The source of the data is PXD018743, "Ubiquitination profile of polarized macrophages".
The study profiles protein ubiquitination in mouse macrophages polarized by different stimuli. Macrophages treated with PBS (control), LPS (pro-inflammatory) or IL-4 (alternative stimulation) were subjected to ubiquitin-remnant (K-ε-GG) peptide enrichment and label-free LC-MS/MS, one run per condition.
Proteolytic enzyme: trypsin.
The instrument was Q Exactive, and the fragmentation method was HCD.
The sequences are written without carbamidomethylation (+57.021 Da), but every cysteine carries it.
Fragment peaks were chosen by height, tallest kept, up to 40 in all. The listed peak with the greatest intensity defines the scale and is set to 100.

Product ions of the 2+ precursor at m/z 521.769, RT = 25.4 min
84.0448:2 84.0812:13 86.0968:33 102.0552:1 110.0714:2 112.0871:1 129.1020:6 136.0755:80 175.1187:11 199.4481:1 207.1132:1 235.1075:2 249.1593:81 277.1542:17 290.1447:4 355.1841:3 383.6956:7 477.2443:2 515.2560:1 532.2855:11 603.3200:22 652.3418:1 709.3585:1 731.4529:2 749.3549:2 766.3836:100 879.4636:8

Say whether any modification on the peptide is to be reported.
Yes, this peptide has a diglycine remnant of ubiquitin on K5.

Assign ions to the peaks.
175.1187  y1 +R
290.1447  y2 +D
532.2855  y3 +K(gg)
603.3200  y4 +A
766.3836  y5 +Y
383.6956  y5 2+
879.4636  y6 +I
277.1542  b2 +YI
515.2560  y3-NH3
749.3549  y5-NH3
249.1593  a2
207.1132  internal-YA-CO
235.1075  internal-YA
477.2443  internal-YAK(gg)
86.0968  immonium L/I
112.0871  immonium R-NH3
136.0755  immonium Y

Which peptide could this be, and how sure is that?
YIYAK(gg)DR 99%

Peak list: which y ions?
y1, y2, y3, y4, y5 and y6.